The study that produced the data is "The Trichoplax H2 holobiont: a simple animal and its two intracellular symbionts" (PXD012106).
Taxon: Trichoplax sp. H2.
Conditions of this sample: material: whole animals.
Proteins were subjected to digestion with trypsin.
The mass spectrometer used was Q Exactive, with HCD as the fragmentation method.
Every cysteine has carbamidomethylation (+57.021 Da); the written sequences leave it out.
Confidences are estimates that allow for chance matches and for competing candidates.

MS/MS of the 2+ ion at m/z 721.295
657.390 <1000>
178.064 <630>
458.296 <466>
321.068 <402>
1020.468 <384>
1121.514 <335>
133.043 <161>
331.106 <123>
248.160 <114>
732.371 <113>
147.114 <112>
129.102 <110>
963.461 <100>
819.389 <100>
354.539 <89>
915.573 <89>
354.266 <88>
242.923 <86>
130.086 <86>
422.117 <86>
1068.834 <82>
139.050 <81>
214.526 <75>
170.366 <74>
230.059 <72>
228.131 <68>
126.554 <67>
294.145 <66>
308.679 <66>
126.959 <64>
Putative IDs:
* CCTGGSSGGCPLTK, 0.99
PTMs: only the fixed ones | Chemical formula: C54H92N18O22S3 | Calculated mass: 1440.5796 Da | Intensity explained: 48% | Bonds covered: 8 of 13 | Source protein: Peptidase M15C domain-containing protein (TRIADDRAFT_64380, B3SC14) | Location: 90-103
Peaks accounted for: 147.114 y1, 248.160 y2, 458.296 y4, 732.371 y7, 819.389 y8, 963.461 y10, 1020.468 y11, 1121.514 y12, 321.068 b2, 422.117 b3, 129.102 y1-H2O, 130.086 y1-NH3, 133.043 a1